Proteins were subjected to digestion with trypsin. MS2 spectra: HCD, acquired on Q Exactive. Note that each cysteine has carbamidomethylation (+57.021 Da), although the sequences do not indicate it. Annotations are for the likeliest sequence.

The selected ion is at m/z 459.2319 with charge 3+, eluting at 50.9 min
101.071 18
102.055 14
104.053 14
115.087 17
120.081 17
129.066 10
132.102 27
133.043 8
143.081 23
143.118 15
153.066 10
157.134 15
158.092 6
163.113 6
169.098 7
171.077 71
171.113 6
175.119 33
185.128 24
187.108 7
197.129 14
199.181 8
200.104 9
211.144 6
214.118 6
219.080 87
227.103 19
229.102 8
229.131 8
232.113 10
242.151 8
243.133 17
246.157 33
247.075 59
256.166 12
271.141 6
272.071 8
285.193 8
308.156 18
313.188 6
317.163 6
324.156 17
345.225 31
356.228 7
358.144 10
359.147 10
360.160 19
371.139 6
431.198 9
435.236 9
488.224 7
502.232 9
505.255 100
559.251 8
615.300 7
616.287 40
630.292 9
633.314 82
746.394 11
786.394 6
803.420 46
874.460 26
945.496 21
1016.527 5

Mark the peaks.
175.119	y1
246.157	y2
345.225	y3
505.255	y4
633.314	y5
317.163	y5++
746.394	y6
803.420	y7
874.460	y8
945.496	y9
1016.527	y10
247.075	b2
360.160	b3
431.198	b4
502.232	b5
630.292	b7
158.092	y1-NH3
229.131	y2-NH3
488.224	y4-NH3
616.287	y5-NH3
786.394	y7-NH3
219.080	a2
115.087	internal AA-CO
129.066	internal AG
143.081	internal AA
143.118	internal GL-CO
157.134	internal LA-CO
171.113	internal GL
185.128	internal LA
200.104	internal AAG
214.118	internal AAA
242.151	internal LQ
256.166	internal LAA
271.141	internal AAAG
313.188	internal AAGL
101.071	imm Q
104.053	imm M
133.043	imm C(cam)

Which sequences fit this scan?
DMLAAAGLQCVAR
ID confidence: almost certain

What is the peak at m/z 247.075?
m/z 247.075 is assigned as b2, that is, the first 2 residues (DM), charge 1+.

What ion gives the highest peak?
The peak at m/z 505.255 is the ion y4, which here means the last 4 residues (CVAR), charge 1+.